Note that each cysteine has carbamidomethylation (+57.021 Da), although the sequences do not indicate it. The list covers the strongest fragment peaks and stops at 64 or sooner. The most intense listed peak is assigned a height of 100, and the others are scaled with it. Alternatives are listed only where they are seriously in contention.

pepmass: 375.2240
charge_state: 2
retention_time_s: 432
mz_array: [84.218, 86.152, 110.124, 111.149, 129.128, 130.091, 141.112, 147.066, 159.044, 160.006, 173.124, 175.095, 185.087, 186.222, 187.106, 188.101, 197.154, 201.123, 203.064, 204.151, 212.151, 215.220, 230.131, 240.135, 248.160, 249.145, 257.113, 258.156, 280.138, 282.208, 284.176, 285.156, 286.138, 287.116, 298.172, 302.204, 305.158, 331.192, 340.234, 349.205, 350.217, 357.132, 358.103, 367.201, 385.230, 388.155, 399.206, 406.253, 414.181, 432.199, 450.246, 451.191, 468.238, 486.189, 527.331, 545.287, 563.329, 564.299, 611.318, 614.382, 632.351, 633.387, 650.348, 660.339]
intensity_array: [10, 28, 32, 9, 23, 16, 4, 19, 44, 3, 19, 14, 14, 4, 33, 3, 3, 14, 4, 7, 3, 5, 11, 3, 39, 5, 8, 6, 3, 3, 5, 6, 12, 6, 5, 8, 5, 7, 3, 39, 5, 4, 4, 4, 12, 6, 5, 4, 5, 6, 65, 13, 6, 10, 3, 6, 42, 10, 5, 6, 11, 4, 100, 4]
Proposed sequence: VSITTTK (99%)
Intensity explained: 45% | Backbone bonds with an ion: 5 of 6 | From protein: Titin (TTN, Q8WZ42) | Organism: Homo sapiens
Assigned peaks:
248.160 → y2 +TK
349.205 → y3 +T
450.246 → y4 +T
563.329 → y5 +I
650.348 → y6 +S
187.106 → b2 +VS
331.192 → y3-18
632.351 → y6-18
173.124 → SI-28 internal
201.123 → SI internal

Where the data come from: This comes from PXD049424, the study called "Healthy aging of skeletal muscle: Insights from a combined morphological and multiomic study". Species of origin: Homo sapiens. Sample conditions: material: skeletal muscle biopsy; clinical group: healthy (no neuromuscular disorder); extract: whole tissue protein lysate, tryptic digest. Digested with trypsin. The instrument in this experiment was Orbitrap Fusion Lumos; ions were fragmented by HCD.